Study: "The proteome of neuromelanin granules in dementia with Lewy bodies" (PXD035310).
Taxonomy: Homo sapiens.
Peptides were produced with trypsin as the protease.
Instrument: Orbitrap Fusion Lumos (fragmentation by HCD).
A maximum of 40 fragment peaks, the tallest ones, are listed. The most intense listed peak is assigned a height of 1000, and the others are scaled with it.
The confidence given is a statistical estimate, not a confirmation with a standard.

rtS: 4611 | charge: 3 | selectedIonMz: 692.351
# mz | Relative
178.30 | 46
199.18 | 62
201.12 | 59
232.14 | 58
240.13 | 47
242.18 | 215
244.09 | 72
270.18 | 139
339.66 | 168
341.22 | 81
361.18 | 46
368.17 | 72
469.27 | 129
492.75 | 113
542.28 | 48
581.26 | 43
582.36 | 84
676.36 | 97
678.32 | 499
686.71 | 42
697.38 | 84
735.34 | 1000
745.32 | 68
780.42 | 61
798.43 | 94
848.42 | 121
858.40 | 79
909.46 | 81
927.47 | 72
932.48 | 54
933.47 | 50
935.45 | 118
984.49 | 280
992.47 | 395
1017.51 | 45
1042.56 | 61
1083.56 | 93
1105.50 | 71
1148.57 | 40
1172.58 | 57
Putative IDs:
1. [+57.0215]-LVAQLDTEGVGSLGPGYEGR, 60%
Observed mass: 2074.031 Da
What each peak is:
201.12: internal SL
232.14: y2
242.18: a2
270.18: b2
339.66: y6(2+)
341.22: b3
361.18: y3
368.17: y7(2+)
469.27: b4
581.26: y5
582.36: b5
678.32: y6
697.38: b6
735.34: y7
780.42: b7-H2O
798.43: b7
848.42: y8
909.46: b8-H2O
927.47: b8
935.45: y9
984.49: b9
992.47: y10
1083.56: b10
1148.57: y12